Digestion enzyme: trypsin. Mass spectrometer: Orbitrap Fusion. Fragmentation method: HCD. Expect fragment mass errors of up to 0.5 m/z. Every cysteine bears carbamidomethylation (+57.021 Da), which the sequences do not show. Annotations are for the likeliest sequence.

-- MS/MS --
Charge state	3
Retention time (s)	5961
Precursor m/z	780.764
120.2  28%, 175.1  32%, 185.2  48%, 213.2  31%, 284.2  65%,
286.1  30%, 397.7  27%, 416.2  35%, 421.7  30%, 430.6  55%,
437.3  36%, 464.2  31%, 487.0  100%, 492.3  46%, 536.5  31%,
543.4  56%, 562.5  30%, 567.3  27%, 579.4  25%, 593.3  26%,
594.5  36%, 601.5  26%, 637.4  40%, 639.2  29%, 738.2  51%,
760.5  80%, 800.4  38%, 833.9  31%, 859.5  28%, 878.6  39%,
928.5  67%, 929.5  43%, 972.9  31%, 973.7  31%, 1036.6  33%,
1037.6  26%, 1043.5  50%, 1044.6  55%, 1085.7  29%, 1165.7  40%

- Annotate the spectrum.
  - 175.1: y1
- 437.3: y3
- 637.4: y5
- 800.4: y6
- 928.5: y8
- 1043.5: y9
- 492.3: b5
- 760.5: b8
- 859.5: b9
- 487.0: b10(2+)
- 1085.7: b11
- 543.4: b11(2+)
- 593.3: b12(2+)
- 929.5: y8 isotope

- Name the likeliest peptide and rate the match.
  LHAGLPGNVLLVLDGAYAEYVR (99%)

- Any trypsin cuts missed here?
  Zero.

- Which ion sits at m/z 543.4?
  Peak m/z 543.4 -> b11(2+): the first 11 residues (LHAGLPGNVLL), charge 2+.

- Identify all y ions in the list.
  y1, y3, y5, y6, y8 and y9.